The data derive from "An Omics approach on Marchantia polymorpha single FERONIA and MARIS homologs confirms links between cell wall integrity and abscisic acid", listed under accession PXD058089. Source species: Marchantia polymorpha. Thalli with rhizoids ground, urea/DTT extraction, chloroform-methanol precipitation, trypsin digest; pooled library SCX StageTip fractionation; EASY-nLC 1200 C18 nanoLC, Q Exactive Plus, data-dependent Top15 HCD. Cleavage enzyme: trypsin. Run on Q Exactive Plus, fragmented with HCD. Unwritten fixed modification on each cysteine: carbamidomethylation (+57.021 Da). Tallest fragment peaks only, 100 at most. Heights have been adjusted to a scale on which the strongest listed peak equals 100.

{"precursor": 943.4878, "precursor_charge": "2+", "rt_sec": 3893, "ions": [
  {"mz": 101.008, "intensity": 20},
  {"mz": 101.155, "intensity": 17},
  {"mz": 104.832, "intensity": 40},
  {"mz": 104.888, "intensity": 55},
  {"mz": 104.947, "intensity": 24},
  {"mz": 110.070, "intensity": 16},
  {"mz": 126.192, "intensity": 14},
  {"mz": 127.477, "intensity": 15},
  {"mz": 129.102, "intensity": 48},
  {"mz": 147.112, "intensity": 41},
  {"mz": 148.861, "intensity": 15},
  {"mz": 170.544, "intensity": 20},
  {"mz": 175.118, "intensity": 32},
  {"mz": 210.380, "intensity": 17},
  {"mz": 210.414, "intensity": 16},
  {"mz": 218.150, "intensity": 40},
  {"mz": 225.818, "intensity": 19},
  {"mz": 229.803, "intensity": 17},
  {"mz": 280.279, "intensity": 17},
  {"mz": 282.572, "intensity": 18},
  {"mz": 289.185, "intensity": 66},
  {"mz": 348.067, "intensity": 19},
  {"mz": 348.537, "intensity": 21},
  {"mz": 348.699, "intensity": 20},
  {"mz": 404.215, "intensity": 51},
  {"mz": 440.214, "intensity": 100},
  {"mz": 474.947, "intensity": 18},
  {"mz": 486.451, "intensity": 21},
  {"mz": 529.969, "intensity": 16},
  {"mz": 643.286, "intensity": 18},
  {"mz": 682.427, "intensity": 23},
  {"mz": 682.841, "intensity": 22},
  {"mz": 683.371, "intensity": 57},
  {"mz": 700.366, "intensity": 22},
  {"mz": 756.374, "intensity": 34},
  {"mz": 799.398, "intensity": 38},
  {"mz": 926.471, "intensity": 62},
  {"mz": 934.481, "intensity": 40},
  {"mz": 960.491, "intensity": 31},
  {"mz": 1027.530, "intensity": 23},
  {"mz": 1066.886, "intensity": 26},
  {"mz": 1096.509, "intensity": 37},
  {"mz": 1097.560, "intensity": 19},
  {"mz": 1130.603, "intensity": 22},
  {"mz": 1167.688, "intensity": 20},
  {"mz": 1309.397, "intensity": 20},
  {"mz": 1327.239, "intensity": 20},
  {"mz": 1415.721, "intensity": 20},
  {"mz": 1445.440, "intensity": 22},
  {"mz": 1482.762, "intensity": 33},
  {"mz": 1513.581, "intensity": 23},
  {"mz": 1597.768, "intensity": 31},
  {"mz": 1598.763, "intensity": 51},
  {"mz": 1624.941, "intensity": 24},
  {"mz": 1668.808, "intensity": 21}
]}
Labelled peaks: y1-18 at 129.102; y1 at 147.112; y2 at 218.150; y3 at 289.185; y4 at 404.215; b5 at 643.286; b6 at 756.374; b15^2+ at 799.398; b8 at 926.471; precursor-18^2+ at 934.481; y10 at 960.491; b9 at 1027.530; y12 at 1130.603; b14 at 1482.762; b15 at 1597.768; b15 13C at 1598.763; b16 at 1668.808
Candidate sequences:
1. PMREELGITSGPTIDAAK (prob. 0.90)
Mass error: -0.2 ppm | Measured neutral mass: 1884.961 Da